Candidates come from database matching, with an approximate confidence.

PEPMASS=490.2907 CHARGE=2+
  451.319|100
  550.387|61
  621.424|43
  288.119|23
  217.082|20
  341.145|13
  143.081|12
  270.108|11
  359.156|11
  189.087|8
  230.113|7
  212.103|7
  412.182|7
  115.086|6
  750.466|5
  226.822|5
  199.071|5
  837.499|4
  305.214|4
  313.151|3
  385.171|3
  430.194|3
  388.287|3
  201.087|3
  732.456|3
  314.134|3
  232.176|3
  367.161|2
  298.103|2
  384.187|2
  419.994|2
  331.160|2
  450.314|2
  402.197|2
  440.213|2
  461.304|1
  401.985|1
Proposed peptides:
1) AASEAVK[+304.2071], probability 98%
Mods: a TMTpro tag on K7
Theoretical neutral mass: 978.5671 Da
Mass error: -0.2 ppm
Matched intensity: 91%
Bonds covered: 5 of 6
Observed mass: 978.567 Da
Stretches of unproven order: none
Ions assigned: y1 = 451.319, y2 = 550.387, y3 = 621.424, internal ASE = 288.119, internal SE = 217.082, b4-H2O = 341.145, b2 = 143.081, internal ASE-H2O = 270.108, b4 = 359.156, internal SE-CO = 189.087, b3 = 230.113, b3-H2O = 212.103, b5-H2O = 412.182, a2 = 115.086, y4 = 750.466, internal SE-H2O = 199.071, y5 = 837.499, tag ion = 305.214, b5 = 430.194, internal EA = 201.087, y4-H2O = 732.456, a4 = 331.160, a5 = 402.197

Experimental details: The enzyme used for digestion was trypsin. Spectrometer: Orbitrap Fusion Lumos.